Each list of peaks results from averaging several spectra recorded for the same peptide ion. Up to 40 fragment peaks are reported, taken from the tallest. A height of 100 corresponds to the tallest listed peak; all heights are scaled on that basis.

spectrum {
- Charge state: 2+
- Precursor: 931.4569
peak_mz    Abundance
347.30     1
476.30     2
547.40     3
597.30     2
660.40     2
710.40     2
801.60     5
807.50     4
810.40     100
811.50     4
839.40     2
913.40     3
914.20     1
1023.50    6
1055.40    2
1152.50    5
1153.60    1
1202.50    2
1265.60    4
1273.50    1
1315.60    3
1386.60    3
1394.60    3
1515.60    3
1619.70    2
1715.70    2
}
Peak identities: 810.40 (y14^2+), 1023.50 (y9), 1152.50 (y10), 801.60 (y14-H2O^2+), 1265.60 (y11), 807.50 (y7), 1386.60 (b12), 547.40 (y5), 1515.60 (b13), 1394.60 (y12), 1315.60 (b11), 1619.70 (y14), 476.30 (y4), 839.40 (b7), 1055.40 (b9), 597.30 (b5), 660.40 (y6), 1715.70 (b15), 710.40 (b6), 1202.50 (b10), 347.30 (y3), 1153.60 (y10 13C)
First choice: IEPQELESEFLAEAEK
Match probability: 99%
PTMs: none; Chemical formula: C82H128N18O31; Intensity explained: 94%; Backbone bonds with an ion: 11 of 15; Source protein: Putative phosphoserine aminotransferase (SPAC1F12.07, Q10349); Species: Schizosaccharomyces pombe

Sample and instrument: The sample comes from Schizosaccharomyces pombe. Peptide fragmentation: CID. Fragment masses are of low resolution, good to about 0.5 m/z.